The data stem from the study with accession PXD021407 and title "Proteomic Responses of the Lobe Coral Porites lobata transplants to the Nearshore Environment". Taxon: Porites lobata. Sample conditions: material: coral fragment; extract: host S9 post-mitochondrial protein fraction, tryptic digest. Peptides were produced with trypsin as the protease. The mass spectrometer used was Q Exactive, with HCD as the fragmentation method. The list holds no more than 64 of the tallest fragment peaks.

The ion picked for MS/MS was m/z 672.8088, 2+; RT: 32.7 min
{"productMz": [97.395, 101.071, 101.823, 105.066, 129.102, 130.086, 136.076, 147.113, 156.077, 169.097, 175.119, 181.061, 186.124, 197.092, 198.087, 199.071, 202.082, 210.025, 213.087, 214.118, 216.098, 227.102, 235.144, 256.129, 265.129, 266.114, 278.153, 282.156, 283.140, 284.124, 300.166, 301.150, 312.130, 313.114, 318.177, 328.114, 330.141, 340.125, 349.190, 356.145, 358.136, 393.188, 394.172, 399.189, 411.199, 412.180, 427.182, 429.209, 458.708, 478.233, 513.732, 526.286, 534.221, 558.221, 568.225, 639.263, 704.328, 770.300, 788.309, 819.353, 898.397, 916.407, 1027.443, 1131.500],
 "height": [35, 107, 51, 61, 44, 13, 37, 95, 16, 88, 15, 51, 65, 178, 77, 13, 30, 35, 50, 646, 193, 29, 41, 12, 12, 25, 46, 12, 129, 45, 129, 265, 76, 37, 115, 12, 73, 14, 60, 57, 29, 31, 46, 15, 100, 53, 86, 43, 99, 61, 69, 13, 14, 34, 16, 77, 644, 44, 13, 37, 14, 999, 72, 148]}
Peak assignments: y(8) = 916.407; b(2) = 214.118; y(6) = 704.328; b(3) = 301.150; int. SQ = 216.098; b(2)-17 = 197.092; y(10) = 1131.500; b(3)-18 = 283.140; imm. Q = 101.071; b(4)-18 = 411.199; y(8)^2 = 458.708; y(1) = 147.113; int. PEEA = 427.182; int. PDPEEA = 639.263; int. SQ-18 = 198.087; int. NSQ-18 = 312.130; int. NSQ = 330.141; y(9)-17 = 1027.443; y(9)-18^2 = 513.732; a(2) = 186.124; y(4) = 478.233; y(3) = 349.190; int. PEE = 356.145; b(4)-17 = 412.180; int. PD = 213.087; y(2) = 278.153; b(3)-17 = 284.124; y(1)-18 = 129.102; b(4) = 429.209; y(7) = 819.353; int. PEEAM = 558.221; int. NS = 202.082; int. PE = 227.102; int. PDPEE = 568.225; y(8)-18 = 898.397; y(1)-17 = 130.086
Peptide call: VNSQPDPEEAMK
ID confidence: 99%
Modified residues: none
Precursor error: +0.2 ppm
Share of listed intensity explained: 83%
Bonds covered: 9 of 11
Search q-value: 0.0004
Organism: Porites lobata